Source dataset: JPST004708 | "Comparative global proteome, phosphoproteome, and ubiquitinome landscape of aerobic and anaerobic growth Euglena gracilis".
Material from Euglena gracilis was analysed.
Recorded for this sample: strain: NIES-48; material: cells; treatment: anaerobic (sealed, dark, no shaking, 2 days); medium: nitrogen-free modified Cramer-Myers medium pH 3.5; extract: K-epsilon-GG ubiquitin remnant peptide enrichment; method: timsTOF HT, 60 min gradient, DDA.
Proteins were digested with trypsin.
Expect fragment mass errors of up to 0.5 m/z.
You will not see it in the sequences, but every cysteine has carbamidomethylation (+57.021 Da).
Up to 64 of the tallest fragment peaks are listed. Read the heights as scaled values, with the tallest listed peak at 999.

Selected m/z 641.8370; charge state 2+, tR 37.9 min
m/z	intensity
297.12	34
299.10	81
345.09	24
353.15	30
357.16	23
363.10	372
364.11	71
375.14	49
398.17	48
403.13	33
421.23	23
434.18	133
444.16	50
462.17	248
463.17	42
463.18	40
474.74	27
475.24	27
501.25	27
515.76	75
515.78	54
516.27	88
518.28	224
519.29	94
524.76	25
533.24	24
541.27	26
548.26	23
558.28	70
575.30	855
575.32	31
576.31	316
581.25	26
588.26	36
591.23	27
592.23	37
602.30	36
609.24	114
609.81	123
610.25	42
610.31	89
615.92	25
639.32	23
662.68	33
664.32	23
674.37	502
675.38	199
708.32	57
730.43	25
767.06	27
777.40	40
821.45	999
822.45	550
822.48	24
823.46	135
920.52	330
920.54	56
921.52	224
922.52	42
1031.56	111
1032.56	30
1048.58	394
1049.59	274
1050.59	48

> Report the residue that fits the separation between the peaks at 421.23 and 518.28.
gap=97.05; residue=proline (P); residue mass=97.05

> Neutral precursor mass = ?
Result 1281.659 Da; calc: (m/z − 1.00728) × 2.

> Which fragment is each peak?
- 821.45: y7
- 575.30: y5
- 822.45: y7 isotope
- 674.37: y6
- 1048.58: y9
- 363.10: b3
- 920.52: y8
- 1049.59: y9 isotope
- 462.17: b4
- 518.28: y4
- 675.38: y6 isotope
- 434.18: a4
- 609.24: b5
- 1031.56: y9-NH3
- 519.29: y4 isotope
- 364.11: b3 isotope
- 558.28: y5-NH3
- 708.32: b6
- 444.16: b4-H2O
- 463.17: b4 isotope
- 592.23: b5-NH3
- 1032.56: y9-NH3 isotope
- 501.25: y4-NH3
- 591.23: b5-H2O
- 581.25: a5
- 524.76: y9^2
- 345.09: b3-H2O
- 421.23: y3

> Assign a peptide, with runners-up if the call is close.
SM[Oxidation]QVFVGPFVR
Confidence in the match: 0.99

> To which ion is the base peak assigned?
m/z 821.45 is due to y7, that is, the last 7 residues (FVGPFVR), charge 1+.

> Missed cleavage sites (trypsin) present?
None.

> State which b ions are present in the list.
b3, b4, b5 and b6.